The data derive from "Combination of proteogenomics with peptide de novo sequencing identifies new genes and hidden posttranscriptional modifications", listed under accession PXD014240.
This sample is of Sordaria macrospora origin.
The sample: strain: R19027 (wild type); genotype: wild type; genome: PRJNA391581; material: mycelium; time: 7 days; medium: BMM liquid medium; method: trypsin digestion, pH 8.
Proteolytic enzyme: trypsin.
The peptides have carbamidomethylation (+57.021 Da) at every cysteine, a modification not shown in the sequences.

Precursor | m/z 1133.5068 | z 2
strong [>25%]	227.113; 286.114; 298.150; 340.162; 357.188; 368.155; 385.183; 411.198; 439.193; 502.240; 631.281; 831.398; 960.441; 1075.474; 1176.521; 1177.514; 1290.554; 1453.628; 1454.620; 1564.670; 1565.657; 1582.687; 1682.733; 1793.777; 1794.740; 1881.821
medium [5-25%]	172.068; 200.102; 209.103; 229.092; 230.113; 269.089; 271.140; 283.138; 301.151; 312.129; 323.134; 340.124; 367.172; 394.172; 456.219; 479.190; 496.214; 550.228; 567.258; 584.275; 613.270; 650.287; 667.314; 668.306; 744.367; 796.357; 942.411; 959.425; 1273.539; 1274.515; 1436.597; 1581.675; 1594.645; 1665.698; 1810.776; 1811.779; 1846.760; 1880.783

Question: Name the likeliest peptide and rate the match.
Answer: NGGGVAQTQYNTDESIEGFAHA - 99%

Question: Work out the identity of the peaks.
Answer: 200.10 (int AQ), 209.10 (y(2)-H2O), 227.11 (y(2)), 229.09 (b(3)), 230.11 (int QT), 269.09 (b(4)-NH3), 271.14 (int GGGV), 283.14 (int AQT-H2O), 286.11 (b(4)), 298.15 (y(3)), 301.15 (int AQT), 357.19 (a(5)), 367.17 (b(5)-H2O), 368.16 (b(5)-NH3), 385.18 (b(5)), 439.19 (b(6)-NH3), 456.22 (b(6)), 502.24 (y(5)), 567.26 (b(7)-NH3), 584.28 (b(7)), 613.27 (y(6)-H2O), 631.28 (y(6)), 667.31 (b(8)-H2O), 668.31 (b(8)-NH3), 744.37 (y(7)), 796.36 (b(9)-NH3), 831.40 (y(8)), 959.43 (b(10)-NH3), 960.44 (y(9)), 1075.47 (y(10)), 1176.52 (y(11)), 1273.54 (y(12)-NH3), 1290.55 (y(12)), 1436.60 (y(13)-NH3), 1453.63 (y(13)), 1454.62 (y(13) iso1), 1564.67 (y(14)-NH3), 1581.68 (y(14)), 1582.69 (y(14) iso1), 1665.70 (y(15)-NH3), 1682.73 (y(15)), 1793.78 (y(16)-NH3), 1810.78 (y(16)), 1811.78 (y(16) iso1), 1881.82 (y(17))

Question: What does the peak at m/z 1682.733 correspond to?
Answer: The identity of the m/z 1682.733 peak is y(15): the last 15 residues (TQYNTDESIEGFAHA), charge 1+.

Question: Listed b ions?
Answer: b3, b4, b5, b6 and b7.